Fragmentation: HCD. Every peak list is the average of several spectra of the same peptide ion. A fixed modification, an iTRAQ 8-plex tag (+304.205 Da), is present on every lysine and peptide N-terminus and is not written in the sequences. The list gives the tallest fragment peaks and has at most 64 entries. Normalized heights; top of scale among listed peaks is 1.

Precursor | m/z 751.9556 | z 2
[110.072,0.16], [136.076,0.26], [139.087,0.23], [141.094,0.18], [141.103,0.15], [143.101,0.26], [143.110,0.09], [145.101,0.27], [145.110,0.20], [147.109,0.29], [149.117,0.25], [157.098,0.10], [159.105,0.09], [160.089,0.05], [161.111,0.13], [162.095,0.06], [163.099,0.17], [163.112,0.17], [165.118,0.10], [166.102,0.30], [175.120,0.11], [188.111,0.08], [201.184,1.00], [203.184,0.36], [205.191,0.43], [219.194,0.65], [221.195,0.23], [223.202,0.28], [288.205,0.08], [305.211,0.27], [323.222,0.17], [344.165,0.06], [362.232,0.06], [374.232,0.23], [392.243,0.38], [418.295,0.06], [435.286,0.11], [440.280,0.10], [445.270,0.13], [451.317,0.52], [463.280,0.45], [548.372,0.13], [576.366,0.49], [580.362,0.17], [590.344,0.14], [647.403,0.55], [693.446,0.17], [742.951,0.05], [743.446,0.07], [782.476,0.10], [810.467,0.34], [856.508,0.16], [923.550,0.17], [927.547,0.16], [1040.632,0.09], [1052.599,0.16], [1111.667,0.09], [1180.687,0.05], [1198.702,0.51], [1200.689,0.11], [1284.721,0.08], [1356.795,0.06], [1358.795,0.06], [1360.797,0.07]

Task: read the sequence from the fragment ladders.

Precursor neutral mass is 1501.897 Da (m/z 751.9556, charge state 2+).

The y series goes from the C-terminus, and its starting value is water plus a proton (19.018):
y1 451.317: +432.299 = K(+304.21)
y2 580.362: +129.045 = E
y3 693.446: +113.084 = L/I
y4 856.508: +163.062 = Y
y5 927.547: +71.039 = A
y6 1040.632: +113.085 = L/I
y7 1111.667: +71.035 = A
Between the last y ion and the whole peptide (MH+): 391.24 = S with the terminal +304.21

b ladder (N-terminus first), start = proton (1.007):
b1 392.243: +391.236 = S with the terminal +304.21
b2 463.280: +71.037 = A
b3 576.366: +113.086 = L/I
b4 647.403: +71.037 = A
b5 810.467: +163.064 = Y
b6 923.550: +113.083 = L/I
b7 1052.599: +129.049 = E
Interval from the last b ion to the full peptide (MH+ less H2O): 432.29 = K(+304.21)

The match is SALAYLEK (calculated mass 1501.897 Da). The ladders do not distinguish L from I.

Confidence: very strong, 99%
Peak labels:
  136.076 immonium Y
  305.211 tag ion
  392.243 b1
  435.286 a2
  445.270 b2-H2O
  451.317 y1
  463.280 b2
  548.372 a3
  576.366 b3
  580.362 y2
  647.403 b4
  693.446 y3
  742.951 parent-H2O²⁺
  743.446 parent-NH3²⁺
  782.476 a5
  810.467 b5
  856.508 y4
  923.550 b6
  927.547 y5
  1040.632 y6
  1052.599 b7
  1111.667 y7